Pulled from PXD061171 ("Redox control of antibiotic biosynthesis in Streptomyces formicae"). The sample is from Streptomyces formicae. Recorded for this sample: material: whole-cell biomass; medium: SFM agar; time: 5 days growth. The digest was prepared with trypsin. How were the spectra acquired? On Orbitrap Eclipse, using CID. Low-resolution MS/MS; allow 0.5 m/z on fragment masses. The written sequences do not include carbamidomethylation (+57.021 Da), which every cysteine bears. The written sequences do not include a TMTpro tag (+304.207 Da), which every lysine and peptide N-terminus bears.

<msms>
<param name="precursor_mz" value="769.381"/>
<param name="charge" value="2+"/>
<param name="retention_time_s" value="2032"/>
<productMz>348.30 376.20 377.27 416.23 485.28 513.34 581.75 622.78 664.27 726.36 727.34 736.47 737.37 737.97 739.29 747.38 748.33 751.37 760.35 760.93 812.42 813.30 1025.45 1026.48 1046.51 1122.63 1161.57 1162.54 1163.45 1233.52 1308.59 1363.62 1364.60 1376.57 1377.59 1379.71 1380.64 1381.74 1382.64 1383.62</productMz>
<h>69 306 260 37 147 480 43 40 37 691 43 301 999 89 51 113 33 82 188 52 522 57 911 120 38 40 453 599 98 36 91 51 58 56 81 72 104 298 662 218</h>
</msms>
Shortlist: {"AHPSDYADTTR": 0.99}
Modifications: only the fixed ones; Formula: C59[13C]7H101N17[15N]2O23; Share of listed intensity explained: 59%; Cleavages seen: 6 of 10; Protein match: Alpha-1,2-mannosidase (KY5_6162c, A0A291QH95); Residues: 387-397; Species: Streptomyces formicae; Measured neutral mass: 1536.747 Da; Order not shown by the fragments: P3-D5, Y6-A7
Interpreted peaks:
mz,ion
348.30,a1
376.20,b1
377.27,y3
485.28,a2
513.34,b2
581.75,y10²⁺
726.36,y6
727.34,y6 iso1
760.35,precursor-H2O²⁺
812.42,b5
813.30,b5 iso1
1025.45,y9
1026.48,y9 iso1
1046.51,b7
1161.57,b8
1162.54,y10
1163.45,y10 iso1
1363.62,b10